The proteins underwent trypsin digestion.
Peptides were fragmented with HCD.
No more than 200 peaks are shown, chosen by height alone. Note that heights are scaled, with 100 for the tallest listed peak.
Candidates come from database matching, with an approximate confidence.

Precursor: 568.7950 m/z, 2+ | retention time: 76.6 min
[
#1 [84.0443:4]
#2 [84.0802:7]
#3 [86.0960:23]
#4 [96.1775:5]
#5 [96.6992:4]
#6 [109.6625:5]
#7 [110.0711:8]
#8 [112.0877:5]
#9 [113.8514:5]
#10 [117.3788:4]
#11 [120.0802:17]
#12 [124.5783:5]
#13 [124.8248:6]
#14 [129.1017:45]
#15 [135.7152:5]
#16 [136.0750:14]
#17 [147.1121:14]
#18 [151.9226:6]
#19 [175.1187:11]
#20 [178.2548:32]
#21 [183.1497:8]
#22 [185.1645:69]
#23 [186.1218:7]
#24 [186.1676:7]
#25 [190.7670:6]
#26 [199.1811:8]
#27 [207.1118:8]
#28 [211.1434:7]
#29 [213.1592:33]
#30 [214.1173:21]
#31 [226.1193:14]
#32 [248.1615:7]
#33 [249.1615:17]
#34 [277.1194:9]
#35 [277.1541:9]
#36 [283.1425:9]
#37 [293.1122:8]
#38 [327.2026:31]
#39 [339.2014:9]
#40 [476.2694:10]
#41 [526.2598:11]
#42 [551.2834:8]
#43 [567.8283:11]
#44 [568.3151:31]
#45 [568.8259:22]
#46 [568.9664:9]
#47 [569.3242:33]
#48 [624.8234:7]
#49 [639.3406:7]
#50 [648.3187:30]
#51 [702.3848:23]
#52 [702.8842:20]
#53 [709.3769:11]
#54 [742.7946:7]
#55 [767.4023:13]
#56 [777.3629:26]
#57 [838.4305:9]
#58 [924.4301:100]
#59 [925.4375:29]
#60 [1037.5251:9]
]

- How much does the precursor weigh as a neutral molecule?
  Applying (m/z − 1.00728) × 2 yields 1135.575 Da.

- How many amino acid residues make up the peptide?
  10 amino acid residues.

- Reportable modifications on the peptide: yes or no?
  None to report.

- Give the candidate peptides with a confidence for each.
  VIFEGDESLK
Confidence: 99%

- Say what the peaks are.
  {"84.0443": "E-H2O immonium", "84.0802": "K-NH3 immonium", "86.0960": "L/I immonium", "120.0802": "F immonium", "129.1017": "y1-H2O", "147.1121": "y1", "185.1645": "a2", "186.1676": "a2 isotope", "213.1592": "b2", "277.1194": "internal FE", "476.2694": "y4", "648.3187": "y6", "777.3629": "y7", "924.4301": "y8", "925.4375": "y8 isotope", "1037.5251": "y9"}

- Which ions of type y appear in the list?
  y1, y4, y6, y7, y8 and y9.

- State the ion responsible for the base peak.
  That's y8 at m/z 924.4301, in other words the last 8 residues (FEGDESLK), charge 1+.